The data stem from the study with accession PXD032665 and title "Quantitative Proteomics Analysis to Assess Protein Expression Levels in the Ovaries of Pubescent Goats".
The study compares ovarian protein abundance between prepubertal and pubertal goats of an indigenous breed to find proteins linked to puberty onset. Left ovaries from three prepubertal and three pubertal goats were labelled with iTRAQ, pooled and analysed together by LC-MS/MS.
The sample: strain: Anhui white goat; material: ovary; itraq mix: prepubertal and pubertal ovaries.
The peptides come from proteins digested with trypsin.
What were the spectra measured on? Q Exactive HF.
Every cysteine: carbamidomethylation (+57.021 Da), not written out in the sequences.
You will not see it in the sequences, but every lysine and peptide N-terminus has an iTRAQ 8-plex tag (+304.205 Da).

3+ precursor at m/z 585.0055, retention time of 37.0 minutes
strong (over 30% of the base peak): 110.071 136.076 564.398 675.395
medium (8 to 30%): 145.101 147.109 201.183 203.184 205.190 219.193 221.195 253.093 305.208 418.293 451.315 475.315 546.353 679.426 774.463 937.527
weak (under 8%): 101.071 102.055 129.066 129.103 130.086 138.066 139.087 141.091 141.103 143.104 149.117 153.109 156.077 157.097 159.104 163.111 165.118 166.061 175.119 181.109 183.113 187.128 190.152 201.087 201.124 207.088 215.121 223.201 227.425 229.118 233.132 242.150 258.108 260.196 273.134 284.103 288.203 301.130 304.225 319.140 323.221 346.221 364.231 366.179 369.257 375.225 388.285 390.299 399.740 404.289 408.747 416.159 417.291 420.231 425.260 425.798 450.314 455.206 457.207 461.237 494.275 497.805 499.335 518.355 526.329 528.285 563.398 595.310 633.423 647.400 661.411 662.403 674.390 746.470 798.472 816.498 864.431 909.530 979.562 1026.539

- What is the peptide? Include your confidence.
  #1 IGAEVYHN[+0.9840]LK (99%)

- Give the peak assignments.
  110.071: immonium H; 675.395: b4; 136.076: immonium Y; 564.398: y2; 774.463: b5; 418.293: b1; 451.315: y1; 546.353: b3; 679.426: y3; 253.093: internal-HN[+0.9840]; 475.315: b2; 937.527: b6; 647.400: a4; 102.055: immonium E; 301.130: internal-YH; 408.747: y4++; 746.470: a5; 518.355: a3; 258.108: internal-GAE; 390.299: a1; 909.530: a6; 273.134: internal-YH-CO; 129.066: internal-GA; 201.124: internal-EV-CO; 595.310: b8++; 101.071: internal-GA-CO; 662.403: y3-NH3; 798.472: y4-H2O; 201.087: internal-AE; 229.118: internal-EV; 661.411: y3-H2O

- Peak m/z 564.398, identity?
  m/z: 564.398 | Ion: y2 | Description: the last 2 residues (LK), charge 1+